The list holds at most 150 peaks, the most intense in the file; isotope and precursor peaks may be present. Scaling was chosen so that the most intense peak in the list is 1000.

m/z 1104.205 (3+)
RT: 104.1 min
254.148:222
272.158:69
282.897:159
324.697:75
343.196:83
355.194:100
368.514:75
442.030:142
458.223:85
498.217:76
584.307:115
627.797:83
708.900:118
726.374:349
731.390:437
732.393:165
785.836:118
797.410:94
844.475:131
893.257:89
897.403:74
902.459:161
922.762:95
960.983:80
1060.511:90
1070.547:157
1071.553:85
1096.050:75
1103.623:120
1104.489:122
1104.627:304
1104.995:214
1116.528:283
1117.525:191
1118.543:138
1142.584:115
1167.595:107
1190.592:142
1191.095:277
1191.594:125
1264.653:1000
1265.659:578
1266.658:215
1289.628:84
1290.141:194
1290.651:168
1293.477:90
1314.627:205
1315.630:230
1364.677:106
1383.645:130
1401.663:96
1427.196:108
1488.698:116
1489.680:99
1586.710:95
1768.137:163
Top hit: ATVADTSSPTPPVTSHPLDGDPPPAPELVMADK, 0.90
Modified residues: none
Molecular formula: C144H228N36O51S
Calculated mass: 3309.6075 Da
Share of listed intensity explained: 39%
Bonds covered: 9 of 32
Order not shown by the fragments: A1-V3, T6-S8, P9-T10, P11-D21, P24-A25, P26-K33
Explained peaks: 254.148 (b3-H2O); 272.158 (b3); 343.196 (b4); 458.223 (b5); 498.217 (internal PLDGD); 584.307 (y11^2); 902.459 (y8); 1070.547 (y10); 1071.553 (y10+i); 1167.595 (y11); 1190.592 (y23^2); 1191.095 (y23^2+i); 1191.594 (y23^2+2i); 1264.653 (y12); 1265.659 (y12+i); 1266.658 (y12+2i); 1289.628 (y25^2); 1427.196 (y28^2)

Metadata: Organism of origin: Sparus aurata. Digest: trypsin. The data come from Q Exactive.